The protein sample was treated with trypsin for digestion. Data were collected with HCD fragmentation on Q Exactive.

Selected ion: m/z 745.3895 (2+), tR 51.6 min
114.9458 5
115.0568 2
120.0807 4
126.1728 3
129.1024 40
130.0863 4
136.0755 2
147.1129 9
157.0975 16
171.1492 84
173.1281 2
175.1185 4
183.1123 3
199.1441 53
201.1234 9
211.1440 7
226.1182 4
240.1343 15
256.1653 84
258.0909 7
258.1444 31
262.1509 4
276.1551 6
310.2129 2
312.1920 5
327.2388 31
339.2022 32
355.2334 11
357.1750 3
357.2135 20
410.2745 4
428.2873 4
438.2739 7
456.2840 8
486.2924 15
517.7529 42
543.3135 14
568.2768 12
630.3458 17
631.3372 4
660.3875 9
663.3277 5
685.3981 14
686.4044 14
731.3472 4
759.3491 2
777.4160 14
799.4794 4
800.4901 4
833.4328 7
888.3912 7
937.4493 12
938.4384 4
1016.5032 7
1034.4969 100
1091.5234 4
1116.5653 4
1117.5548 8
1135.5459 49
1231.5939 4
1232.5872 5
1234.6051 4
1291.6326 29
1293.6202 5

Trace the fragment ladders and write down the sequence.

A precursor at m/z 745.3895 with charge 2+ means a neutral mass of 1488.764 Da.

Series: y; read from: C-terminus; start: water plus a proton (19.018):
y1 147.1129: +128.0951 = K
y2 276.1551: +129.0422 = E
y4 486.2924: +210.1373 = tentatively L/I + P, order unknown
y5 543.3135: +57.0211 = G
y6 630.3458: +87.0323 = S
y7 777.4160: +147.0702 = F
y8 937.4493: +160.0333 = C(+57.02)
y9 1034.4969: +97.0476 = P
y10 1135.5459: +101.0490 = T
y11 1234.6051: +99.0592 = V
y12 1291.6326: +57.0275 = G
Difference between MH+ and the last y ion: 198.14 = possibly V + V

b series, read from the N-terminus, beginning at a proton (1.007):
b2 199.1441: +198.1368 = possibly V + V
b3 256.1653: +57.0212 = G
b4 355.2334: +99.0681 = V
b5 456.2840: +101.0506 = T

These steps get as far as (198.1368 Da)GVTPC[+57.0215]FSG(210.1373 Da)EK, leaving the gaps open.

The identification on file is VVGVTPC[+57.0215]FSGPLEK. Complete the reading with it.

198.1368: VV, 198.137 by calculation
210.1373: PL, 210.137 by calculation
Peptide mass: 1488.765 Da (calculated).

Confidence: confident, 99%
Peak assignments:
  147.1129 y1 +K
  276.1551 y2 +E
  486.2924 y4 +PL
  543.3135 y5 +G
  630.3458 y6 +S
  777.4160 y7 +F
  937.4493 y8 +C[+57.0215]
  1034.4969 y9 +P
  517.7529 y9++
  1135.5459 y10 +T
  568.2768 y10++
  1234.6051 y11 +V
  1291.6326 y12 +G
  199.1441 b2 +VV
  256.1653 b3 +G
  355.2334 b4 +V
  456.2840 b5 +T
  129.1024 y1-H2O
  130.0863 y1-NH3
  258.1444 y2-H2O
  438.2739 b5-H2O
  171.1492 a2
  327.2388 a4
  428.2873 a5
  157.0975 int. VG
  173.1281 int. VT-CO
  183.1123 int. VT-H2O
  201.1234 int. VT
  211.1440 int. PL
  258.0909 int. PC[+57.0215]
  357.2135 int. VGVT
  120.0807 immonium F